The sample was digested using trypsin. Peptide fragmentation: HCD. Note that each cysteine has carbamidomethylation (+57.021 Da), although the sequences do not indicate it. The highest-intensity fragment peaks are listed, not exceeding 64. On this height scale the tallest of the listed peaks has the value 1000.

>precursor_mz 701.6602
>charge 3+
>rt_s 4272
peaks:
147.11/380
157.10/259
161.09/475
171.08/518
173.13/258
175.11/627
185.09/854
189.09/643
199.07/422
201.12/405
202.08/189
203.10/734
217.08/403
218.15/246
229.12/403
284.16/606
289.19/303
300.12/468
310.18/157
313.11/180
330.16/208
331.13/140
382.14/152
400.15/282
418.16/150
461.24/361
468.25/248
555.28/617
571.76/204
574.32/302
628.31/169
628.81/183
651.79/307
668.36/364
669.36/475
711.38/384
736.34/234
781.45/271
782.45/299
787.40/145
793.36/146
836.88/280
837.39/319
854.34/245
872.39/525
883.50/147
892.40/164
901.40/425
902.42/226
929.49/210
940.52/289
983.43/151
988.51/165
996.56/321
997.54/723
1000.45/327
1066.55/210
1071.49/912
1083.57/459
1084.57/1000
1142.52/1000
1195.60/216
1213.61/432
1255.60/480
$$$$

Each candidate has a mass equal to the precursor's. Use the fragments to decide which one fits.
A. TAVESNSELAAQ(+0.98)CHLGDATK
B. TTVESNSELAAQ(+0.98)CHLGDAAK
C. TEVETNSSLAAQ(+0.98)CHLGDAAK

B
Series b and y, matched ions: 2 for A, 17 for B and 13 for C.

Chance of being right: 0.90
Annotation: 147.11 is y1; 175.11 is a2; 185.09 is b2-H2O; 189.09 is ES-CO internal; 199.07 is ES-H2O internal; 201.12 is y2-NH3; 202.08 is SN internal; 203.10 is b2; 217.08 is ES internal; 218.15 is y2; 229.12 is VE internal; 284.16 is b3-H2O; 289.19 is y3; 313.11 is ESN-H2O internal; 330.16 is TVE internal; 331.13 is ESN internal; 418.16 is ESNS internal; 461.24 is y5; 571.76 is y11(2+); 574.32 is y6; 628.31 is y12(2+); 628.81 is y12(2+) M+1; 711.38 is y7; 736.34 is y14(2+); 793.36 is y15(2+); 836.88 is y16(2+); 837.39 is y16(2+) M+1; 892.40 is y17-H2O(2+); 901.40 is y17(2+); 983.43 is y9-NH3; 1000.45 is y9; 1071.49 is y10; 1142.52 is y11; 1255.60 is y12